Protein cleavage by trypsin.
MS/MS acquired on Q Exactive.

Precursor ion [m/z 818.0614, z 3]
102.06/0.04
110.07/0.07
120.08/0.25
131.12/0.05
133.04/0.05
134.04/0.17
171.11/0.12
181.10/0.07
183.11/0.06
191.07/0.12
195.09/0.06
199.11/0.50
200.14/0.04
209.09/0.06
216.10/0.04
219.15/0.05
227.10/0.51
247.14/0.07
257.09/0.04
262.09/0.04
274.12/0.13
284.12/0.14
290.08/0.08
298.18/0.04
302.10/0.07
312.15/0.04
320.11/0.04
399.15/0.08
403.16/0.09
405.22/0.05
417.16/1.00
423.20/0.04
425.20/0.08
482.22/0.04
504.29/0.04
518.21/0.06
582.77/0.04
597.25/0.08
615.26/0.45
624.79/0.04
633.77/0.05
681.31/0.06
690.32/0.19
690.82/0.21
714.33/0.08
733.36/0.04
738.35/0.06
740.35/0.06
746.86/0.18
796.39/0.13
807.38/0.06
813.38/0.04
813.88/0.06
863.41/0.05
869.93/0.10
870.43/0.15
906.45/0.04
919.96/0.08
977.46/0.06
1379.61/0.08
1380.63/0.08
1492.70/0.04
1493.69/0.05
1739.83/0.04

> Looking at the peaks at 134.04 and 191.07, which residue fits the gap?
Observed 57.03, residue mass 57.02, matched to glycine (G).

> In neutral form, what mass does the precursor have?
M = (m/z − 1.00728) × 3 = 2451.162 Da.

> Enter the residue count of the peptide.
22 residues in total.

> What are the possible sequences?
IC(cam)EPIGHVEETNIVFVPTPEGD
Match probability: 99%

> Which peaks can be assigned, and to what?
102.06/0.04 immonium E
110.07/0.07 immonium H
120.08/0.25 immonium F
131.12/0.05 ?
133.04/0.05 immonium C(cam)
134.04/0.17 y1
171.11/0.12 int(IG)
181.10/0.07 int(PT-H2O)
183.11/0.06 ?
191.07/0.12 y2
195.09/0.06 int(GH)
199.11/0.50 int(PT)
200.14/0.04 ?
209.09/0.06 int(EP-H2O)
216.10/0.04 int(TN)
219.15/0.05 int(VF-CO)
227.10/0.51 int(EP)
247.14/0.07 int(VF)
257.09/0.04 ?
262.09/0.04 int(C(cam)E-CO)
274.12/0.13 b2
284.12/0.14 int(PEG)
290.08/0.08 int(C(cam)E)
298.18/0.04 int(VPT)
302.10/0.07 y3-H2O
312.15/0.04 ?
320.11/0.04 y3
399.15/0.08 y4-H2O
403.16/0.09 b3
405.22/0.05 int(PIGH)
417.16/1.00 y4
423.20/0.04 int(GHVE)
425.20/0.08 int(PTPE)
482.22/0.04 int(PTPEG)
504.29/0.04 int(PIGHV)
518.21/0.06 y5
582.77/0.04 b10^2
597.25/0.08 y6-H2O
615.26/0.45 y6
624.79/0.04 ?
633.77/0.05 ?
681.31/0.06 b12-H2O^2
690.32/0.19 b12^2
690.82/0.21 b12^2 iso1
714.33/0.08 y7
733.36/0.04 ?
738.35/0.06 b13-NH3^2
740.35/0.06 ?
746.86/0.18 b13^2
796.39/0.13 b14^2
807.38/0.06 b7
813.38/0.04 ?
813.88/0.06 ?
863.41/0.05 ?
869.93/0.10 b15^2
870.43/0.15 b15^2 iso1
906.45/0.04 b8
919.96/0.08 ?
977.46/0.06 ?
1379.61/0.08 b12
1380.63/0.08 ?
1492.70/0.04 b13
1493.69/0.05 b13 iso1
1739.83/0.04 ?

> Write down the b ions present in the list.
b2, b3, b7, b8, b10, b12, b13, b14 and b15.

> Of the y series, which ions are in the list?
y1, y2, y3, y4, y5, y6 and y7.